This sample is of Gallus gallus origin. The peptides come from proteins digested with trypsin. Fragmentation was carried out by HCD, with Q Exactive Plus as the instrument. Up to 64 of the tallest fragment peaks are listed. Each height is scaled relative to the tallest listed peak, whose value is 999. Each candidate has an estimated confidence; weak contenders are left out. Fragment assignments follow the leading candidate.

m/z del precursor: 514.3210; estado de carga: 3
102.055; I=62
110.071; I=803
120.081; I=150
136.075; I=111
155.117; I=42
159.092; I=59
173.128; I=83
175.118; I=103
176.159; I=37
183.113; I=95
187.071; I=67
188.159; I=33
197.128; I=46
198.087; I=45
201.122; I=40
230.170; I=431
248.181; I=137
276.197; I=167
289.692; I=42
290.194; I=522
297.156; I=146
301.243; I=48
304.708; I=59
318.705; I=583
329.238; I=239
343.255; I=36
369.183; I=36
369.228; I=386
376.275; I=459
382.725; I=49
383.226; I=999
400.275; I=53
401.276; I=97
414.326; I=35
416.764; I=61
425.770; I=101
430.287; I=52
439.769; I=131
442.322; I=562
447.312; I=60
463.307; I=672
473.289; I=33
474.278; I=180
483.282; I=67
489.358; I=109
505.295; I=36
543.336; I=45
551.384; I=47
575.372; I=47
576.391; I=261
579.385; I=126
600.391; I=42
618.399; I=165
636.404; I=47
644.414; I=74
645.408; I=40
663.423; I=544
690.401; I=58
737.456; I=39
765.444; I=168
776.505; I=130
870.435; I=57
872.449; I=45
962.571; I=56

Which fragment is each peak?
376.275,y1 +K[TMT6plex]
463.307,y2 +S
576.391,y3 +L
663.423,y4 +S
776.505,y5 +I
962.571,y7 +GE
329.238,b1 +[TMT6plex]-V
442.322,b2 +L
579.385,b3 +H
290.194,b3^2+
636.404,b4 +G
318.705,b4^2+
765.444,b5 +E
383.226,b5^2+
439.769,b6^2+ +I
483.282,b7^2+ +S
645.408,y4-H2O
474.278,b7-H2O^2+
301.243,a1
414.326,a2
551.384,a3
173.128,int IS-CO
183.113,int IS-H2O
187.071,int GE
201.122,int IS
102.055,imm(E)
110.071,imm(H)
230.170,tag ion

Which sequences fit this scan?
- [TMT6plex]-VLHGEISLSK[TMT6plex] (confidence 99%)

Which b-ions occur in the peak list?
b1, b2, b3, b4, b5, b6 and b7.

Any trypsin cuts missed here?
There are none.

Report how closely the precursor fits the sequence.
Calculated m/z: 514.3203; error: +1.4 ppm.